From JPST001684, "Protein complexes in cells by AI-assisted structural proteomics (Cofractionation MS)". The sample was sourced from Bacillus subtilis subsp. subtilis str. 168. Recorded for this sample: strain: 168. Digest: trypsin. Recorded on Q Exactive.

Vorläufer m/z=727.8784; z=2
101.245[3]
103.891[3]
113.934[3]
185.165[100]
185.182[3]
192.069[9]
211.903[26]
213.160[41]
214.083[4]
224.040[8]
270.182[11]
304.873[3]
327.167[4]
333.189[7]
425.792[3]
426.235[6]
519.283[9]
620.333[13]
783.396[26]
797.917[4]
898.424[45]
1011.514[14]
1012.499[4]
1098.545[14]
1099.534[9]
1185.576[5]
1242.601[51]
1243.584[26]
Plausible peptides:
- LVGSSIDYTSVGTR | almost certain, 99%
PTMs: none; Error: +0.7 ppm; Explained intensity: 75%; Cleavages seen: 9 of 13; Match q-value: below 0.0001; Protein match: Fe(3+)-citrate-binding protein YfmC (yfmC, O34348); Residues: 94-107; Taxon: Bacillus subtilis; Order taken from the database: L1-V2, S10-V11, G12-R14
Peak annotations: {"y3": 333.189, "y5": 519.283, "y6": 620.333, "y7": 783.396, "y8": 898.424, "y9": 1011.514, "y10": 1098.545, "y11": 1185.576, "y12": 1242.601, "b2": 213.160, "b3": 270.182, "b5-18": 426.235, "a2": 185.165}